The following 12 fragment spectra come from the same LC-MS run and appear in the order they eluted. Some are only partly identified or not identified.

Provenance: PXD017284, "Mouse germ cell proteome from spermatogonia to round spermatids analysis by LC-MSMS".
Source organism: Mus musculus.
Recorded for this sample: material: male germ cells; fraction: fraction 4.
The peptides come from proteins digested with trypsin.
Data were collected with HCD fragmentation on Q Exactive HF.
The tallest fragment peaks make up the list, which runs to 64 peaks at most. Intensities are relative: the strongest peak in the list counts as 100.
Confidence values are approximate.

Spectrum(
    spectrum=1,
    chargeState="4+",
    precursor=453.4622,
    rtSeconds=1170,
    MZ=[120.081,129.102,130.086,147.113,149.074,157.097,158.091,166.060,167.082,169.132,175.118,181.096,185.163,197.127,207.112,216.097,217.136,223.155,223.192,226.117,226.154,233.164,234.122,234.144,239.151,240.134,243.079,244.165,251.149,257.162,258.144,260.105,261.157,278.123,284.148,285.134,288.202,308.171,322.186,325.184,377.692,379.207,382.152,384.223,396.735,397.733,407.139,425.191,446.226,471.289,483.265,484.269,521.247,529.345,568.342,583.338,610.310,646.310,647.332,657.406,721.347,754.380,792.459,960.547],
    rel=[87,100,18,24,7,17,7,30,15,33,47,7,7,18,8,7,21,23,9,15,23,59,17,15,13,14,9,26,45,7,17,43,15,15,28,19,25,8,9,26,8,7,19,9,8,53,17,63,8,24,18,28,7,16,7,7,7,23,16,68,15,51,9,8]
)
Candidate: MQM[Oxidation]PSSAGLHPTGHQSK via the M+1 peak (0.90)
Residues the ladder does not order: M1-Q2, P4-S5, S6-L9, P11-Q15
Fragment ions: 129.10: y1-H2O; 130.09: y1-NH3; 147.11: y1; 234.14: y2; 243.08: b2-NH3; 260.11: b2; 377.69: y7^2+; 407.14: b3; 446.23: y8^2+; 610.31: y12^2+; 754.38: y7

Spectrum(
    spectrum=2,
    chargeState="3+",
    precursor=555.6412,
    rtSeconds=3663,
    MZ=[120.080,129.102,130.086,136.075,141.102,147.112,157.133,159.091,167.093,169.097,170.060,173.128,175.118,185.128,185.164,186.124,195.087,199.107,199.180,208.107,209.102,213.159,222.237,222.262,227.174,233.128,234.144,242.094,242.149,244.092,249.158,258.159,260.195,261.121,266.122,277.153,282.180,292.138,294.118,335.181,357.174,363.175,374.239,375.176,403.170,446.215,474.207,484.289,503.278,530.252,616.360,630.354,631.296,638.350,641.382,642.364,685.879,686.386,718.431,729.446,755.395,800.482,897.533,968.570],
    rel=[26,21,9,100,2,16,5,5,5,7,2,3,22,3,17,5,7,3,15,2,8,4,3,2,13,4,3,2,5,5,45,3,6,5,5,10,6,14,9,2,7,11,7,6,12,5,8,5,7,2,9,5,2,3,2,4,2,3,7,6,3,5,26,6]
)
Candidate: YLQPGHAPALLENLK via the M+1 peak (0.99)
Residues the ladder does not order: Y1-L2, P4-H6
Fragment ions: 129.10: y1-H2O; 130.09: y1-NH3; 136.08: imm(Y); 141.10: internal AP-CO; 147.11: y1; 157.13: internal AL-CO; 167.09: internal GH-CO; 169.10: internal AP; 185.13: internal AL; 195.09: internal GH; 199.18: internal LL-CO; 209.10: internal HA; 227.17: internal LL; 242.15: internal LQ; 244.09: internal EN; 249.16: a2; 260.20: y2; 266.12: internal GHA; 277.15: b2; 282.18: internal PAL; 292.14: internal PGH; 357.17: internal LEN; 363.18: internal PGHA; 374.24: y3; 503.28: y4; 616.36: y5; 630.35: y12^2+; 638.35: internal PALLEN; 729.45: y6; 800.48: y7; 897.53: y8; 968.57: y9

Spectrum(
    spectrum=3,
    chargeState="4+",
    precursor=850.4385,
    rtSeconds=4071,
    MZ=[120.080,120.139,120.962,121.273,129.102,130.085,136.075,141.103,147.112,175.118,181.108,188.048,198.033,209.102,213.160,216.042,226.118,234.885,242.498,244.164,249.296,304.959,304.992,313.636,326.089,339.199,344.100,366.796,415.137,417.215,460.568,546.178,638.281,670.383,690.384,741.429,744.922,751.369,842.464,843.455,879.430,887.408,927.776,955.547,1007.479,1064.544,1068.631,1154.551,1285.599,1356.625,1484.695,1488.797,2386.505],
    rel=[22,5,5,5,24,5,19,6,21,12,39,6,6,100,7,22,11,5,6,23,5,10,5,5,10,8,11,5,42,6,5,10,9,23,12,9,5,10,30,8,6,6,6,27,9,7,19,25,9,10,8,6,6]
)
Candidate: HAPQLSALDLSHC[Carbamidomethyl]AHVGDPSVHLLTAPTSPLR via the M+1 peak (0.90)
Residues the ladder does not order: H1-A2, P3-H12, C13-A14, H15-D18, P19-H22, P27-L31
Fragment ions: 175.12: y1; 181.11: a2; 209.10: b2; 226.12: internal PQ; 339.20: internal PQL; 670.38: y6; 741.43: y7; 744.92: y14^2+; 751.37: b14^2+; 842.46: y8; 955.55: y9; 1064.54: y20^2+; 1068.63: y10; 1484.70: b14-NH3

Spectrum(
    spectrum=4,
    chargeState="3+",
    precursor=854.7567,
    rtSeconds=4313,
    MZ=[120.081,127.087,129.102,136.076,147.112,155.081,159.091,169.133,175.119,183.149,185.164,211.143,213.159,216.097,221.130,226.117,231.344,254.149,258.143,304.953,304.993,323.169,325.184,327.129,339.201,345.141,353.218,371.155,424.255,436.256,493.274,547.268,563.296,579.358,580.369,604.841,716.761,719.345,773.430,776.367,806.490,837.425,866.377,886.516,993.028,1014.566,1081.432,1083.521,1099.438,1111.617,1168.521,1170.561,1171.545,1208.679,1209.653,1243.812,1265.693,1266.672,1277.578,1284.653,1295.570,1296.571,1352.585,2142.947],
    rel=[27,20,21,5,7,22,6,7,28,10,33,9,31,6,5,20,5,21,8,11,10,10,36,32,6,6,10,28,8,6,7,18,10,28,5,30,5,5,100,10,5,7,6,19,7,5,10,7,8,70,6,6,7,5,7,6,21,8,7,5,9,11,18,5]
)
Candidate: ESQMTPSHGGSPVGPPQLPIMGSLR via the M+2 peak (0.90)
Residues the ladder does not order: E1-Q3, M4-S11, P12-V13, P19-I20, M21-L24
Fragment ions: 127.09: internal GP-CO; 155.08: internal GP; 175.12: y1; 183.15: internal LP-CO; 211.14: internal LP; 216.10: internal SQ; 226.12: internal PQ; 254.15: internal PVG; 258.14: internal GSL; 323.17: internal PPQ; 327.13: b3-H2O; 339.20: internal PQL; 345.14: b3; 436.26: internal PPQL; 563.30: y5; 604.84: y11^2+; 773.43: y7; 886.52: y8; 1014.57: y9; 1081.43: b11-H2O; 1099.44: b11; 1111.62: y10; 1208.68: y11; 1265.69: y12; 1295.57: b13; 1296.57: b13 13C; 1352.59: b14

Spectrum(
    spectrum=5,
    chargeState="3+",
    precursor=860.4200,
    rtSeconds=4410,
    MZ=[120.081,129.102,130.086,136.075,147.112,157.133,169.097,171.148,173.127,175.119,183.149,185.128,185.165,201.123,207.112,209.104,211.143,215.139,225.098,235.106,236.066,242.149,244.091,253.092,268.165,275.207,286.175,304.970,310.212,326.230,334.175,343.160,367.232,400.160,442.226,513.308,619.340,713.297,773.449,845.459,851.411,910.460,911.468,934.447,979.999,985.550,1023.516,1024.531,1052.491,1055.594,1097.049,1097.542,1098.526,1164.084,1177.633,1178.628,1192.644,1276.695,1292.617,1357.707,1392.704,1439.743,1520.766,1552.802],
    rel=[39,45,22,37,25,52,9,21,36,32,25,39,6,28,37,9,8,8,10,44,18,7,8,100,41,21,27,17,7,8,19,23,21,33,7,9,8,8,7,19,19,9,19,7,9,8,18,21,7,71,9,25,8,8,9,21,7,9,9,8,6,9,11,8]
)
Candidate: DHFQGQLC[Carbamidomethyl]SLAEHPIANFPLQR via the M+1 peak (0.90)
Residues the ladder does not order: D1-H2, Q4-Q6, L7-E12, P14-I15, A16-F18, P19-Q21
Fragment ions: 120.08: imm(F); 175.12: y1; 225.10: a2; 253.09: b2; 400.16: b3; 513.31: y4; 713.30: b6; 845.46: y7; 1055.59: y9; 1192.64: y10

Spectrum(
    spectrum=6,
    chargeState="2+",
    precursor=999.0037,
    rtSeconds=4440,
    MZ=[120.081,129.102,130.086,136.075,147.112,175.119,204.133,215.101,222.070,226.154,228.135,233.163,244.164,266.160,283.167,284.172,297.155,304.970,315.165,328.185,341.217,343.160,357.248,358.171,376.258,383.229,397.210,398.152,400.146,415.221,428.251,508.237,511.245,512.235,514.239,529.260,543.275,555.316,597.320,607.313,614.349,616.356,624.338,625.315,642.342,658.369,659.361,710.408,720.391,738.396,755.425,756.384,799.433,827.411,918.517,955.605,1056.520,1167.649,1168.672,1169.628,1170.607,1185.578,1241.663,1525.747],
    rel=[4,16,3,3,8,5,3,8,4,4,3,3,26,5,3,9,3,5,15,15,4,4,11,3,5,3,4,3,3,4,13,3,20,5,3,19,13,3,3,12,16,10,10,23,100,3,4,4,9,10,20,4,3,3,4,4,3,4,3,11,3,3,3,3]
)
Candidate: KNDIENILNWNVMQHK via the M+1 peak (0.99)
Residues the ladder does not order: K1-D3, E5-I7, N9-W10, M13-Q14
Fragment ions: 129.10: y1-H2O; 130.09: y1-NH3; 147.11: y1; 266.16: y2-H2O; 284.17: y2; 341.22: internal NIL; 343.16: internal NDI; 358.17: b3; 514.24: internal NWNV; 543.28: y4; 625.32: y5-NH3; 642.34: y5; 756.38: y6; 799.43: a7; 827.41: b7; 1056.52: y8; 1525.75: y12

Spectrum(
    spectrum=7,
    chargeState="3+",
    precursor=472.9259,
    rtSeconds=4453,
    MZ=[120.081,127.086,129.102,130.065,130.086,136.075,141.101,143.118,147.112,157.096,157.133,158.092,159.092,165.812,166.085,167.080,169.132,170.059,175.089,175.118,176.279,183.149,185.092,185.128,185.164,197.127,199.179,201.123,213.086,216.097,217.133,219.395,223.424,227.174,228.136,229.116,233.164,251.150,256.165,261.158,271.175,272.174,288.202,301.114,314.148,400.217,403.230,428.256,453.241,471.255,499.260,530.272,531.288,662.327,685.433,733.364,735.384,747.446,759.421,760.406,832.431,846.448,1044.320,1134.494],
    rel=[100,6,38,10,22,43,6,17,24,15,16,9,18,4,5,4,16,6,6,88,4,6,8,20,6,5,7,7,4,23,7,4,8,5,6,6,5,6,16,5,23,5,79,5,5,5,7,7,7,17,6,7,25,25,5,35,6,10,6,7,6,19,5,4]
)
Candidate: SQIAAIVAMQDLR via the M+1 peak (0.99)
Residues the ladder does not order: S1-Q2, I3-A4
Fragment ions: 158.09: y1-NH3; 175.12: y1; 216.10: b2; 256.17: internal IAA; 271.18: y2-NH3; 288.20: y2; 400.22: b4; 403.23: y3; 453.24: b5-H2O; 471.26: b5; 531.29: y4; 662.33: y5; 733.36: y6; 832.43: y7

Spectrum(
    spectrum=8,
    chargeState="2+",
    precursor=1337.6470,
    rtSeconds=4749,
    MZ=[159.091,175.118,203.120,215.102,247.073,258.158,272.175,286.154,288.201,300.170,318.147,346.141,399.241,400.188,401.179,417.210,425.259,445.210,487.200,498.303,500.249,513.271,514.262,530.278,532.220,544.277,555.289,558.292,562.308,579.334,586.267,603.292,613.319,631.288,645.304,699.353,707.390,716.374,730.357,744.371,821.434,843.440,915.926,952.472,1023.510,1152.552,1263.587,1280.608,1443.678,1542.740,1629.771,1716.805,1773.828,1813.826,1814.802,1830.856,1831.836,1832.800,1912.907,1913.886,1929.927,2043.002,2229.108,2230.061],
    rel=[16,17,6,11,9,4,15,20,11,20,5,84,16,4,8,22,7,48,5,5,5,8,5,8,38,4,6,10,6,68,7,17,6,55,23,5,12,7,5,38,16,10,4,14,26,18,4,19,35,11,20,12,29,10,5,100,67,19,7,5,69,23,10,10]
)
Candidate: VDMVWIVGGSSVYQEAMNQPGHLR via the M+1 peak (0.99)
Residues the ladder does not order: V1-D2, P20-G21
Fragment ions: 159.09: imm(W); 175.12: y1; 215.10: b2; 247.07: internal DM; 258.16: internal VW-CO; 272.18: internal WI-CO; 286.15: internal VW; 288.20: y2; 300.17: internal WI; 318.15: a3; 346.14: b3; 425.26: y3; 445.21: b4; 498.30: internal VWIV; 530.28: internal MVWI; 532.22: internal DMVW; 562.31: y5-NH3; 579.33: y5; 603.29: a5; 631.29: b5; 707.39: y6; 716.37: a6; 744.37: b6; 821.43: y7; 843.44: b7; 915.93: y17^2+; 952.47: y8; 1023.51: y9; 1152.55: y10; 1263.59: y11-NH3; 1280.61: y11; 1443.68: y12; 1542.74: y13; 1629.77: y14; 1716.81: y15; 1773.83: y16; 1813.83: y17-NH3; 1830.86: y17; 1929.93: y18; 2043.00: y19

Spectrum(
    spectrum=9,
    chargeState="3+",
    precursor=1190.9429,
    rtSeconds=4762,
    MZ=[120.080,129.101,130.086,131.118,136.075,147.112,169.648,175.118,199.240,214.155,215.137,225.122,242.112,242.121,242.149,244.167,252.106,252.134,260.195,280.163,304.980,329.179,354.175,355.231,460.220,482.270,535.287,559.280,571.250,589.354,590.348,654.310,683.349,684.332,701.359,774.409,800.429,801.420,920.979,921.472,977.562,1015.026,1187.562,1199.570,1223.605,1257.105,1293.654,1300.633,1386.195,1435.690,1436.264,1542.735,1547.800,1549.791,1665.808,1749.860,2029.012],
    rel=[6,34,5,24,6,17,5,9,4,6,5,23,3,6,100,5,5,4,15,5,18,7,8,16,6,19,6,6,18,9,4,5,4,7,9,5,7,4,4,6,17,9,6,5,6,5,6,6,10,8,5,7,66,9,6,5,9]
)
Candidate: LQLTNMVIEGGHFTPGAQKPSAEADFQLSEILK via the M+1 peak (0.90)
Residues the ladder does not order: L1-Q2, T4-M6, I8-H12, F13-T14, P15-K19, P20-D25, F26-L28, S29-I31
Fragment ions: 120.08: imm(F); 129.10: y1-H2O; 130.09: y1-NH3; 147.11: y1; 214.16: a2; 215.14: internal LT; 225.12: b2-NH3; 242.15: b2; 252.11: internal GGH; 260.20: y2; 329.18: internal LTN; 354.18: internal PGAQ; 355.23: b3; 460.22: internal LTNM; 482.27: internal PGAQK; 589.35: y5; 683.35: b6-H2O; 684.33: b6-NH3; 701.36: b6; 800.43: b7; 977.56: y8; 1015.03: y19^2+; 1293.65: b12; 1547.80: y14; 1749.86: b17-NH3

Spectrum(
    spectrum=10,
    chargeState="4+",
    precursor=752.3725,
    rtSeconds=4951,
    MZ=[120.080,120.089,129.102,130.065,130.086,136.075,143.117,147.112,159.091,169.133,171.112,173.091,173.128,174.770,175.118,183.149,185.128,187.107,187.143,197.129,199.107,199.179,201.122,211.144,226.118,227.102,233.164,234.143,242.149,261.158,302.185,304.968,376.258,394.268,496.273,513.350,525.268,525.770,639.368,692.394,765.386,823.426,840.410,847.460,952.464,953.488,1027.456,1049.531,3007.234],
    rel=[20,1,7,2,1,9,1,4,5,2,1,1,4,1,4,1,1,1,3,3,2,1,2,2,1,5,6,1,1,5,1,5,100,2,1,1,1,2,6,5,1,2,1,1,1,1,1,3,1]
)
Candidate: FLATGDFGGNLHIWNLEAPEMPVYSVK via the M+1 peak (0.85)
Residues the ladder does not order: A3-W14, N15-A18, P22-V23, Y24-V26
Fragment ions: 120.08: imm(F); 129.10: y1-H2O; 130.09: y1-NH3; 136.08: imm(Y); 147.11: y1; 159.09: imm(W); 233.16: a2; 261.16: b2; 496.27: y4; 525.27: y9^2+; 525.77: y9^2+ 13C; 692.39: y6; 765.39: b14^2+; 823.43: y7; 952.46: y8; 953.49: y26^3+; 1049.53: y9

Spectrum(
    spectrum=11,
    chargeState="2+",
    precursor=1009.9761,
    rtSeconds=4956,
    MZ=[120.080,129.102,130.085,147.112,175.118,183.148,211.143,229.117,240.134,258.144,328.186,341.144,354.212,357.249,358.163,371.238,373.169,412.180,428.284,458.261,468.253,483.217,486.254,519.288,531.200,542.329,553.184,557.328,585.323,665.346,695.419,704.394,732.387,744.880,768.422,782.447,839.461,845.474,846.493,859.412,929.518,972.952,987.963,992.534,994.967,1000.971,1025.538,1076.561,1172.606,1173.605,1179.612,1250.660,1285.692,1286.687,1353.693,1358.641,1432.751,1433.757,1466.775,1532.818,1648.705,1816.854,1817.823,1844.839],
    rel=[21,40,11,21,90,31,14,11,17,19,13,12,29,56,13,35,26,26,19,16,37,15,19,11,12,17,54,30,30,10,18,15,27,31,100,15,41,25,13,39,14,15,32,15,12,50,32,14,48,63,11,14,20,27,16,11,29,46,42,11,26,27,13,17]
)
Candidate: ATENDIYNFFSPLNPVR with a sodium ion in place of a proton (+21.982 Da) (unlocalised) (0.40)
Fragment ions: 120.08: imm(F); 175.12: y1; 354.21: y3-NH3; 371.24: y3; 468.25: y4-NH3; 553.18: b5; 695.42: y6; 782.45: y7; 929.52: y8; 1000.97: parent-H2O^2+; 1172.61: y10-H2O; 1173.61: y10-NH3; 1353.69: y11; 1466.78: y12; 1648.71: b14; 1816.85: a16; 1844.84: b16

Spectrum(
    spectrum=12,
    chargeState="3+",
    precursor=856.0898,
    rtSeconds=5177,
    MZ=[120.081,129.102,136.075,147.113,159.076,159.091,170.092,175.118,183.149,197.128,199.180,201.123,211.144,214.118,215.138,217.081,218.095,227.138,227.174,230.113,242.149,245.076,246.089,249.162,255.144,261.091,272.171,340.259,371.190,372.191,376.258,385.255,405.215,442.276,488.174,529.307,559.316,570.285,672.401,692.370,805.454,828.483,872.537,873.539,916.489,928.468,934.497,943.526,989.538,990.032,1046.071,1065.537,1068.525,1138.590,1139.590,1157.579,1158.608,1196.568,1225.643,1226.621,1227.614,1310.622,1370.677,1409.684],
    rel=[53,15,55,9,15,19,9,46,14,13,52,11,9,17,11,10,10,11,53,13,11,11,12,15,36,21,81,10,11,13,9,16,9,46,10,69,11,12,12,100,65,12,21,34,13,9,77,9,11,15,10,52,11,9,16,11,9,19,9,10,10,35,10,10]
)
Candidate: LLLN[Deamidated]GWETASAVNMMELYSGLPR (0.90)
Residues the ladder does not order: N4-T8, A9-A11
Fragment ions: 136.08: imm(Y); 159.08: internal AS; 159.09: imm(W); 175.12: y1; 183.15: internal LP-CO; 199.18: a2; 211.14: internal LP; 214.12: internal VN; 218.10: internal NM-CO; 227.17: b2; 230.11: internal ASA; 246.09: internal NM; 255.14: y2-NH3; 261.09: internal ME; 272.17: y2; 340.26: b3; 385.26: y3; 442.28: y4; 488.17: internal N[Deamidated]GWE; 529.31: y5; 692.37: y6; 805.45: y7; 916.49: y8-H2O; 928.47: b8; 934.50: y8; 1065.54: y9; 1068.53: b10-H2O; 1157.58: b11; 1196.57: y10; 1310.62: y11; 1409.68: y12